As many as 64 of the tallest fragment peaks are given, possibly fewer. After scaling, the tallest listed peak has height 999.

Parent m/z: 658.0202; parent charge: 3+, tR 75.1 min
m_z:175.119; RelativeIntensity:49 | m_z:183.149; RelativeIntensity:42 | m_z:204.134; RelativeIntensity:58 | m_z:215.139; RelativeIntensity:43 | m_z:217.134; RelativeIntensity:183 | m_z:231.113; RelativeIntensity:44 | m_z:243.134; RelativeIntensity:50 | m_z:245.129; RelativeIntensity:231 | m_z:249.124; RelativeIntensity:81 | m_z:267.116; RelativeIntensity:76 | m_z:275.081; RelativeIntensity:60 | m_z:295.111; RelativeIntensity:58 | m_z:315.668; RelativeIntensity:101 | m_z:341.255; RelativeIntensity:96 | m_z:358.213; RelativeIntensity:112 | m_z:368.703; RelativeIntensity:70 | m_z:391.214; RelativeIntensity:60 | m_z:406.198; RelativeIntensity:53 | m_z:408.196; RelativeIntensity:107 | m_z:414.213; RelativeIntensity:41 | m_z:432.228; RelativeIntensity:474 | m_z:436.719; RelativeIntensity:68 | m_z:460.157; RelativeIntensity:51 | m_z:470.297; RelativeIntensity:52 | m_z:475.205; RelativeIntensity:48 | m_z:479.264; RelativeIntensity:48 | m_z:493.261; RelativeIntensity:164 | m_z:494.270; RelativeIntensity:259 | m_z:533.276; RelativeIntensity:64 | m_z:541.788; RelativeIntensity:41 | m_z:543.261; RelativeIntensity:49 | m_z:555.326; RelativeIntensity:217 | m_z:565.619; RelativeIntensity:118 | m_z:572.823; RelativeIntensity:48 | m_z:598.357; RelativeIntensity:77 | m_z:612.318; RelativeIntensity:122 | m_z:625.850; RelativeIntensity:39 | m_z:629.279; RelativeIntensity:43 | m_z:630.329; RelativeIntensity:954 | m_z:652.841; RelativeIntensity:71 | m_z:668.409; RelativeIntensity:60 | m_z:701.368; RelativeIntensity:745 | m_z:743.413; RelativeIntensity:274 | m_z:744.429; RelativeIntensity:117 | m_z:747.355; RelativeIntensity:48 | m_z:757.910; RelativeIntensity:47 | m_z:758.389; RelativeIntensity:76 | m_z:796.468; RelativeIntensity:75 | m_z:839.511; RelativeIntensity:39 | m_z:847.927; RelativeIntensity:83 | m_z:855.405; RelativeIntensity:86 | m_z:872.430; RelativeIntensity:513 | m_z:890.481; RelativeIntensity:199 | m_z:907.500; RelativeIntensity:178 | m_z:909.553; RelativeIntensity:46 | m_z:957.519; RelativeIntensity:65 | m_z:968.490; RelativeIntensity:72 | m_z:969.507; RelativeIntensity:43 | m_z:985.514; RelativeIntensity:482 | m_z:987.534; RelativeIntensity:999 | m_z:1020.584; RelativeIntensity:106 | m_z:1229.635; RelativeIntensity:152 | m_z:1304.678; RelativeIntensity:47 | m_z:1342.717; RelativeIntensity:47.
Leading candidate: KLVEQC[Carbamidomethyl]NLPFLPTPMGK
Confidence: confident
Other contenders: none in contention
Explained intensity: 66% | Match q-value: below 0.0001 | Neutral mass: 1971.039 Da | Order not fixed by the main ion series: K1-V3, P14-M15, G16-K17
Peak annotations: y9 at 987.534; y6 at 630.329; b7 at 872.430; b8 at 985.514; y4 at 432.228; y7 at 743.413; y9(2+) at 494.270; PF internal at 245.129; y8 at 890.481; PF-CO internal at 217.134; b8(2+) at 493.261; b10 at 1229.635; y6-H2O at 612.318; LPF internal at 358.213; y6(2+) at 315.668; b3 at 341.255; b7-NH3 at 855.405; b5 at 598.357; b6 at 758.389; b8-NH3 at 968.490; b7(2+) at 436.719; a8 at 957.519; y5 at 533.276; C[Carbamidomethyl]N internal at 275.081; y2 at 204.134; b4 at 470.297; b11 at 1342.717; b9(2+) at 541.788

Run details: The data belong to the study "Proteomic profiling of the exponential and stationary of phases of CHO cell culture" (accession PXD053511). This one is from Cricetulus griseus. A non-antibody-producing CHO-K1GS cell line was grown in shake flasks to compare the proteome of exponential and stationary growth phases. Cells were harvested at 96 h (exponential, n = 4 flasks) and at 168 h (stationary, n = 4 flasks) after seeding. Sample conditions: strain: CHO-K1GS (non-antibody producing); material: cell pellet; medium: CD FortiCHO with 4 mM L-glutamine; treatment: cycloheximide before harvest; dose: 100 µg/ml for 5 min; time: 96 h (exponential phase). Cleaved with trypsin. Peptides were fragmented with HCD and the spectra were recorded on Orbitrap Eclipse.